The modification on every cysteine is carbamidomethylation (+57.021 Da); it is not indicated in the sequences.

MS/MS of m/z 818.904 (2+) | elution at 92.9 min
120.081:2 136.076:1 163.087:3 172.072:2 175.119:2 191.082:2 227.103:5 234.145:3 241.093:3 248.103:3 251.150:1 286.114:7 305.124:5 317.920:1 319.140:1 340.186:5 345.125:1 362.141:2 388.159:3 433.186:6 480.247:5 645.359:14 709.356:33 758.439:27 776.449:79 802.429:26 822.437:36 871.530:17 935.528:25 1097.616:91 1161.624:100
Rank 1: (carb)-FGGGNPELLTQM(ox)VSK (fairly high)
PTMs: carbamylation on the N-terminus and oxidation on M12; Intensity explained: 75%; Observed mass: 1635.793 Da
Matched peaks: {"120.081": "Imm-F", "163.087": "a1", "172.072": "int. GN", "191.082": "b1", "227.103": "int. PE", "234.145": "y2", "248.103": "b2", "286.114": "int. GGGN", "305.124": "b3", "340.186": "int. PEL", "362.141": "b4", "480.247": "y4", "645.359": "y6-CH4SO", "709.356": "y6", "758.439": "y7-CH4SO", "822.437": "y7", "871.530": "y8-CH4SO", "935.528": "y8", "1097.616": "y10-CH4SO", "1161.624": "y10"}

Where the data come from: The biological material was derived from Homo sapiens. The sample: clinical group: ovarian cancer metastasis; extract: ECM enrichment, urea solubilization, trypsin digest. The proteins underwent trypsin digestion. The spectra were recorded on Q Exactive.